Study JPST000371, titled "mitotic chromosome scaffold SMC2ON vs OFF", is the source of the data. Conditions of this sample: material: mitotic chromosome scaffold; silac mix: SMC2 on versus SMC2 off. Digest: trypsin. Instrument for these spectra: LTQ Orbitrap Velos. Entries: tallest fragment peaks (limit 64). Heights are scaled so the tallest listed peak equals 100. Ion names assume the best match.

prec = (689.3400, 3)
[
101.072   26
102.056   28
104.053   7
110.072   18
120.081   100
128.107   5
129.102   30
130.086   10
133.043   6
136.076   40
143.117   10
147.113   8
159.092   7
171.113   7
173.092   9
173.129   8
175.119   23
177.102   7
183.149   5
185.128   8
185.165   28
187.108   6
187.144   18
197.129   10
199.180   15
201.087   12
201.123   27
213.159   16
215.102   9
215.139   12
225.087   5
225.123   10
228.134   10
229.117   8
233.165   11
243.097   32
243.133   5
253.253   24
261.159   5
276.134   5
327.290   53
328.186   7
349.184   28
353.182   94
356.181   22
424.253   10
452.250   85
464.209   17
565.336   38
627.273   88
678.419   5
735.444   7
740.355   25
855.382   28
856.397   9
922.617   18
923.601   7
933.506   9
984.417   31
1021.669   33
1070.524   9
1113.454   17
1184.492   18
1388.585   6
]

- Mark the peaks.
  101.072 imm(Q) | 102.056 imm(E) | 120.081 imm(F) | 136.076 imm(Y) | 143.117 internal LG-CO | 171.113 internal LG | 173.092 internal AE-CO | 175.119 y1 | 185.165 internal VL-CO | 197.129 a2 | 201.087 internal AE | 201.123 internal DI-CO | 213.159 internal VL | 225.123 b2 | 228.134 internal QV | 229.117 internal DI | 276.134 internal GFA | 349.184 y3 | 353.182 b3 | 424.253 a4 | 452.250 b4 | 464.209 y4 | 565.336 b5 | 627.273 y5 | 678.419 b6 | 735.444 b7 | 740.355 y6 | 855.382 y7 | 984.417 y8 | 1113.454 y9 | 1184.492 y10 | 1388.585 y12

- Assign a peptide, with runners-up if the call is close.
  (pyro)-QLQVLLGFAEEDIYDSSR
Certainty: high, 99%
Competing matches: none found